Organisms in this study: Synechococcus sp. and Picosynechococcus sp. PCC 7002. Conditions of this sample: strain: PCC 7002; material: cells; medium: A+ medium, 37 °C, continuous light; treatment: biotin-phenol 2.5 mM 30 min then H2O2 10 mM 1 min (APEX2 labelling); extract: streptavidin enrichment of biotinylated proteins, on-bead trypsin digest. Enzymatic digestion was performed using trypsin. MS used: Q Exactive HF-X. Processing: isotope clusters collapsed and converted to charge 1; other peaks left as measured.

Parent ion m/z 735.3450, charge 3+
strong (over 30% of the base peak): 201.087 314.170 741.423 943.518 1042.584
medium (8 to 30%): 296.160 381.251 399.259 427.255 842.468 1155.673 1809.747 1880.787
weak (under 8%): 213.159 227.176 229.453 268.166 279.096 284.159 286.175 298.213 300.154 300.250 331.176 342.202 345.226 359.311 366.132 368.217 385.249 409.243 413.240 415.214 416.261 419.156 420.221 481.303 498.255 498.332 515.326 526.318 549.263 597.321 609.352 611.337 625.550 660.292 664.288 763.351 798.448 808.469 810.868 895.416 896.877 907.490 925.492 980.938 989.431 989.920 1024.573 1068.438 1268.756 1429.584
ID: LIPAGTGFASQNDFVDEGTSR plus a sodium ion in place of a proton (+21.982 Da), site not determined - 0.40 / anything else - 0.60
Annotation: 420.22 y4 | 549.26 y5 | 664.29 y6 | 763.35 y7 | 1809.75 y17 | 1880.79 y18 | 989.43 y19^2 | 227.18 b2 | 1429.58 y13-18 | 896.88 y17-17^2